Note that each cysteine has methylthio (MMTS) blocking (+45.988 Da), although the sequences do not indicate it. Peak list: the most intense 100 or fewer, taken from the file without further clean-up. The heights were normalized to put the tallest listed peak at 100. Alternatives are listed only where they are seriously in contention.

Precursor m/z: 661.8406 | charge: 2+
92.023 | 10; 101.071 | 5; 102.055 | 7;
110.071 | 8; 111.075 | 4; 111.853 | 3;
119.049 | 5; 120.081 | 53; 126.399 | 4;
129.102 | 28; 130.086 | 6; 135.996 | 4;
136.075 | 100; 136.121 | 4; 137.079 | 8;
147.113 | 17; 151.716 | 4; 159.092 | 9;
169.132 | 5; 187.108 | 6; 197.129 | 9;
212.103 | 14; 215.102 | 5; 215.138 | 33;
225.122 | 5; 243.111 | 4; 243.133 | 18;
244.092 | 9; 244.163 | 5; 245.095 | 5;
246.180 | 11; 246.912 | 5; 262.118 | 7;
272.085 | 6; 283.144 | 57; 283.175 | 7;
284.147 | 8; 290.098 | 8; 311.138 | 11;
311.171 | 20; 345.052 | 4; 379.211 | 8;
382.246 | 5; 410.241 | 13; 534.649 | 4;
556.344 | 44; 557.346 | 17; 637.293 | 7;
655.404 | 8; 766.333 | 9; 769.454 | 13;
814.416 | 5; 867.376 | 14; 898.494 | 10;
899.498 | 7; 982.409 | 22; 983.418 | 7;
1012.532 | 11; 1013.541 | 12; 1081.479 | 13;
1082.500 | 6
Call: YFNENVPNVVK (confident, 99%)
Mods: none
Molecular formula: C61H91N15O18
Calculated monoisotopic mass: 1321.6667 Da
Bond coverage: 7 of 10
Neutral mass: 1321.667 Da
Order not shown by the fragments: Y1-F2, P7-V9
Annotated peaks: 147.113 y1+, 246.180 y2+, 556.344 y5+, 655.404 y6+, 769.454 y7+, 898.494 y8+, 1012.532 y9+, 311.138 b2+, 129.102 y1-H2O+, 130.086 y1-NH3+, 283.144 a2+, 169.132 VP-CO internal, 197.129 VP internal, 212.103 PN internal, 244.092 NE internal, 262.118 FN internal, 311.171 NVP internal, 410.241 VPNV internal, 102.055 E immonium, 120.081 F immonium, 136.075 Y immonium, 137.079 Y immonium isotope, 284.147 a2+ isotope, 557.346 y5+ isotope, 899.498 y8+ isotope, 1013.541 y9+ isotope

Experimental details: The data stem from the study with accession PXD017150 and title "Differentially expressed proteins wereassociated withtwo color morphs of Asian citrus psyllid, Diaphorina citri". The biological material was derived from Diaphorina citri. The study compares protein profiles of blue and non-blue (gray and yellow) color morphs of the Asian citrus psyllid, which differ in flight capacity and in how efficiently they transmit the Huanglongbing-associated bacterium. It also asks how infection with that bacterium changes the abundance of immunity-related proteins in each morph. The digesting enzyme was trypsin. Note that the instrument was Q Exactive.